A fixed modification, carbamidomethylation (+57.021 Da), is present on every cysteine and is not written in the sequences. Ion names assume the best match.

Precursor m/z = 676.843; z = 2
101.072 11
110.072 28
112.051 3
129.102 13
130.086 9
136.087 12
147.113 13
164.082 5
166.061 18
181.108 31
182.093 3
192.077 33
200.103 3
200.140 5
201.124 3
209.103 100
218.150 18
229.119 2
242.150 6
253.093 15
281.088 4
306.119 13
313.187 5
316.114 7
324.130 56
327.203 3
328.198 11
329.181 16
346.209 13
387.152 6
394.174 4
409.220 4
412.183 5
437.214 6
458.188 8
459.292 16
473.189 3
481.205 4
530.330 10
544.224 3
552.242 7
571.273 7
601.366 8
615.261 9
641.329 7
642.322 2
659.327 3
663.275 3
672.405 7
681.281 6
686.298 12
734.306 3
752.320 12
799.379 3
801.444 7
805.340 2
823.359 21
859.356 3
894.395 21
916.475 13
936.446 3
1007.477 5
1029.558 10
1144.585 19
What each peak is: [(101.072, "imm Q"), (110.072, "imm H"), (129.102, "y1-H2O"), (130.086, "y1-NH3"), (147.113, "y1"), (181.108, "a2"), (200.103, "int. QA"), (200.140, "y2-H2O"), (201.124, "y2-NH3"), (209.103, "b2"), (218.150, "y2"), (229.119, "int. DI"), (242.150, "int. LQ"), (253.093, "int. HD"), (306.119, "b3-H2O"), (313.187, "int. ALQ"), (316.114, "int. DEA"), (324.130, "b3"), (327.203, "int. AAAL"), (328.198, "y3-H2O"), (329.181, "y3-NH3"), (346.209, "y3"), (387.152, "int. DEAA"), (409.220, "a4"), (412.183, "b8²⁺"), (437.214, "b4"), (459.292, "y4"), (473.189, "int. DIDE"), (481.205, "int. HDID"), (530.330, "y5"), (552.242, "b5"), (601.366, "y6"), (641.329, "y12²⁺"), (663.275, "b6-H2O"), (672.405, "y7"), (681.281, "b6"), (734.306, "b7-H2O"), (752.320, "b7"), (801.444, "y8"), (805.340, "b8-H2O"), (823.359, "b8"), (894.395, "b9"), (916.475, "y9"), (1007.477, "b10"), (1029.558, "y10"), (1144.585, "y11")]
Best match: AHDIDEAAALQAK
P(correct): 99%
Matched intensity: 81%
Bond coverage: 12 of 12
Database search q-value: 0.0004
Protein match: ATP synthase epsilon chain (atpC, A0A177NK32)
Residues: 87-99
Precursor neutral mass: 1351.671 Da
Order not shown by the fragments: none

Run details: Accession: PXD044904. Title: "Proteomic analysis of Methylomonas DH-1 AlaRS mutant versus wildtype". This sample is of Methylomonas sp. origin. The study asks why a single-point mutation (L219M) in alanyl-tRNA synthetase raises lactate tolerance in the methanotroph Methylomonas sp. DH-1. Whole-cell proteomes of strains carrying wild-type AlaRS or AlaRS L219M were compared under normal growth and lactate stress. Recorded for this sample: strain: DH-1; material: cells; medium: nitrate mineral salts medium with 20% methane. The proteins had been digested by trypsin. How were the spectra acquired? On Q Exactive Plus, using HCD.